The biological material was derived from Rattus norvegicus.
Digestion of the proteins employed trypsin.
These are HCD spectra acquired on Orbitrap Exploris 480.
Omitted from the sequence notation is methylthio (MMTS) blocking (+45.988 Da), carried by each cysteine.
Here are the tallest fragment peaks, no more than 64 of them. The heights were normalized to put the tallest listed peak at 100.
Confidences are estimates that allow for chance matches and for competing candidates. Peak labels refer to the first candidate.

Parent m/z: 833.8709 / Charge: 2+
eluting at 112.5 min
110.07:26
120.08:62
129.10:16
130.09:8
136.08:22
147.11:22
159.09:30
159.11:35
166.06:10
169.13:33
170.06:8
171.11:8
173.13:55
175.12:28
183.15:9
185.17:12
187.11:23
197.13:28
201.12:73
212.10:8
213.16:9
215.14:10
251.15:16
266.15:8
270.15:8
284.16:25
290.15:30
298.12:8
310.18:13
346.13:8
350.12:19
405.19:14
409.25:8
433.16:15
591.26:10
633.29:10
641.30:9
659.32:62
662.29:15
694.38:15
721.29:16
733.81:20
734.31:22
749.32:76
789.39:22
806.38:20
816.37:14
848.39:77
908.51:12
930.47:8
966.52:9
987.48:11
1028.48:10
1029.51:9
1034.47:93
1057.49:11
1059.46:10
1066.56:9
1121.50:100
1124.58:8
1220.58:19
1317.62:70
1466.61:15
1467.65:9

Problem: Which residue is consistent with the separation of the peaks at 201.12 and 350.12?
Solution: They sit 149.00 apart, and that matches cysteine (C) with methylthio (MMTS) blocking (residue mass 149.00).

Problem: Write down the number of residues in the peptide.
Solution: Residue count: 14.

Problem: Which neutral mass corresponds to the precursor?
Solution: From (m/z − 1.00728) × 2 we get 1665.727 Da.

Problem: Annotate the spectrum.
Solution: y9 1121.50, y8 1034.47, y7 848.39, y6 749.32, b2 201.12, y11 1317.62, y11++ 659.32, a2 173.13, VS-CO internal 159.11, PV-CO internal 169.13, immonium W 159.09, y2 290.15, PV internal 197.13, y1 175.12, PVS internal 284.16, VS internal 187.11, y12++ iso1 734.31, y12++ 733.81, b3 350.12, y5 662.29, CPVS internal 433.16, y12 1466.61, y4 591.26, CPV internal 346.13, PVS-H2O internal 266.15

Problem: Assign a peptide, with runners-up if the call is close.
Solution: SLCPVSWVSAWDDR (almost certain, 99%)

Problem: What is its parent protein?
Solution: RCG63044 (rCG_63044, A6HV08), residues 20 to 33; number of other genes with the same peptide: 1.

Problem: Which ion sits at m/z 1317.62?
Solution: The identity of the m/z 1317.62 peak is y11: the last 11 residues (PVSWVSAWDDR), charge 1+.